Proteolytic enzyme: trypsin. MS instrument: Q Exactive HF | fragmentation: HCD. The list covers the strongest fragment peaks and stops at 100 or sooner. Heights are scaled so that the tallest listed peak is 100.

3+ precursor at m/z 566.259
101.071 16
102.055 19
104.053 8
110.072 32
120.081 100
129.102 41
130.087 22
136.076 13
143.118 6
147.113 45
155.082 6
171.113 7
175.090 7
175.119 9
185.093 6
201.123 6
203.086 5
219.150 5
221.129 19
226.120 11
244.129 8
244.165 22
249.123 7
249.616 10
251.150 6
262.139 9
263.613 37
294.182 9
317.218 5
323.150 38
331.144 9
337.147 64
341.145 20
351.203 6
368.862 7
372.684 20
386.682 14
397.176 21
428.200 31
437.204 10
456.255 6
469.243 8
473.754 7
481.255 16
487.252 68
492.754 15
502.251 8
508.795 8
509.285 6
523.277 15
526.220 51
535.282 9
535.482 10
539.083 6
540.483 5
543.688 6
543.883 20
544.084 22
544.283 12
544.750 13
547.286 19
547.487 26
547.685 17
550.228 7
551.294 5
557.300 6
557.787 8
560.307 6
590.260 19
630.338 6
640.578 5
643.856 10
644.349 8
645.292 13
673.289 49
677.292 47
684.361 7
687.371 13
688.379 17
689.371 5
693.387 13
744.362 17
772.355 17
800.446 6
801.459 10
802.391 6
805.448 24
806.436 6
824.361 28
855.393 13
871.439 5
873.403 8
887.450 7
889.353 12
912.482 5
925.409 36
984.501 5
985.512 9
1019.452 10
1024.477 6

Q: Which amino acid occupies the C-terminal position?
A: K (lysine).

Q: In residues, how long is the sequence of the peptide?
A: Residue count: 15.

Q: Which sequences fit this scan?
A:
* RCHEFVTFSCPGADK 0.99

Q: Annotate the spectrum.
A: 120.08 (imm. F), 487.25 (y5), 337.15 (b5(2+)), 526.22 (b4), 673.29 (b5), 677.29 (y7), 147.11 (y1), 129.10 (y1-18), 263.61 (b4(2+)), 925.41 (y9), 110.07 (imm. H), 428.20 (b7-18(2+)), 824.36 (y8), 130.09 (y1-17), 397.18 (b3), 341.15 (int. PGAD), 221.13 (int. TF-28), 102.06 (imm. E), 590.26 (y6), 744.36 (a6), 772.36 (b6), 386.68 (b6(2+)), 645.29 (a5), 855.39 (b7-18), 226.12 (int. PGA), 437.20 (b7(2+)), 262.14 (y2), 244.13 (y5(2+)), 873.40 (b7), 469.24 (y5-18), 249.12 (int. TF), 1024.48 (y10), 201.12 (int. VT), 155.08 (int. PG)

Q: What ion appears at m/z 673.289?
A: The ion b5 gives the peak at m/z 673.289; it corresponds to the first 5 residues (RCHEF), charge 1+.

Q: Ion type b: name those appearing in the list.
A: b3, b4, b5, b6 and b7.